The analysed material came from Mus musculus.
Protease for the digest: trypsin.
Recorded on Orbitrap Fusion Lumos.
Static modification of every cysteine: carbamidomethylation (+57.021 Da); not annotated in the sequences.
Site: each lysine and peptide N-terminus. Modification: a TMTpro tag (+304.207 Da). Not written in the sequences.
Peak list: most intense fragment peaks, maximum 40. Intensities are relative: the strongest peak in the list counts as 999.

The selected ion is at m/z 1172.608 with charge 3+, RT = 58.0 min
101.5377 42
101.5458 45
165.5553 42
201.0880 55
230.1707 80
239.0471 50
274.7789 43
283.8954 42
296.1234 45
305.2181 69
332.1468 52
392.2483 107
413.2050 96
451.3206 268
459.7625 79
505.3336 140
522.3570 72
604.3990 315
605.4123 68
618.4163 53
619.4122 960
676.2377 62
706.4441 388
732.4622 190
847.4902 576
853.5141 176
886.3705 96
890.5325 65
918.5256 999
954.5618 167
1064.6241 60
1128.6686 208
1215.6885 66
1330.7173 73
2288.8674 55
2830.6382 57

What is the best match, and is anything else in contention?
SLVQDAPLSDCTETIEGLAEQTFSPAK - almost certain

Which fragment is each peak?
{"451.3206": "y1", "522.3570": "y2", "619.4122": "y3", "706.4441": "y4", "853.5141": "y5", "954.5618": "y6", "392.2483": "b1", "505.3336": "b2", "604.3990": "b3", "732.4622": "b4", "847.4902": "b5", "918.5256": "b6", "1128.6686": "b8", "1215.6885": "b9", "1330.7173": "b10", "1064.6241": "y7-H2O", "890.5325": "a6", "201.0880": "int(AE)", "332.1468": "int(TET)", "413.2050": "int(PLSD)", "305.2181": "tag ion"}

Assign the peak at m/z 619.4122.
m/z 619.4122 is labelled y3, which refers to the last 3 residues (PAK), charge 1+.

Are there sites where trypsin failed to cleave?
Missed cleavages: none.

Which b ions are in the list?
b1, b2, b3, b4, b5, b6, b8, b9 and b10.

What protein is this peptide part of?
Alpha-adducin (Add1, E9Q1K3), residues 532 to 558.